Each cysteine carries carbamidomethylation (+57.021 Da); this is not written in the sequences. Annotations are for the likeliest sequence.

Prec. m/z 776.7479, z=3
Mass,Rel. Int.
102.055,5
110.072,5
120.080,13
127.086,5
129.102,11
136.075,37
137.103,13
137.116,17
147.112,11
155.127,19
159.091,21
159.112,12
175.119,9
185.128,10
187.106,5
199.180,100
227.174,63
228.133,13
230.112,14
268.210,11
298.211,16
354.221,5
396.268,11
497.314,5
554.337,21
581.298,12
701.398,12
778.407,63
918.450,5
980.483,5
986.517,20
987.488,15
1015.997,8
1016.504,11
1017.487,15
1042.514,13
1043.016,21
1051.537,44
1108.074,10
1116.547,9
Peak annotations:
* 155.127 = y1+
* 268.210 = y2+
* 396.268 = y4+
* 497.314 = y5+
* 554.337 = y6+
* 701.398 = y7+
* 986.517 = y10+
* 980.483 = y18++
* 1015.997 = y19++
* 1051.537 = y20++
* 1108.074 = y21++
* 227.174 = b2+
* 298.211 = b3+
* 137.116 = y1-H2O+
* 1042.514 = y20-H2O++
* 1043.016 = y20-NH3++
* 199.180 = a2+
* 185.128 = internal LA
* 230.112 = internal TGA
* 102.055 = imm. E
* 120.080 = imm. F
* 136.075 = imm. Y
* 1016.504 = y19++ isotope
ID: ILAAETDR[Label:13C(6)15N(4)]LSYVGNNFGTGALK[Label:13C(6)15N(2)] [0.99]
Molecular formula: C90[13C]12H164N22[15N]6O33
Monoisotopic mass: 2327.2240 Da
Intensity explained: 68%
Source protein: DNA-directed RNA polymerase I subunit RPA49 (POLR1E, Q9GZS1)
Organism: Homo sapiens
Measured neutral mass: 2327.222 Da
Order not shown by the fragments: E5-V12, G13-N15, G19-A20

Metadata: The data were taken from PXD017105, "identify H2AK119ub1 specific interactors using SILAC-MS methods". Sample from Homo sapiens. Conditions of this sample: strain: HEK293T; material: nuclear extract pull-down; extract: mononucleosome pull-down, in-gel digest; bait: H2AK119ub1 mononucleosome and unmodified H2A mononucleosome mixed. Proteins were digested with trypsin. Acquisition details: instrument Q Exactive, fragmentation HCD.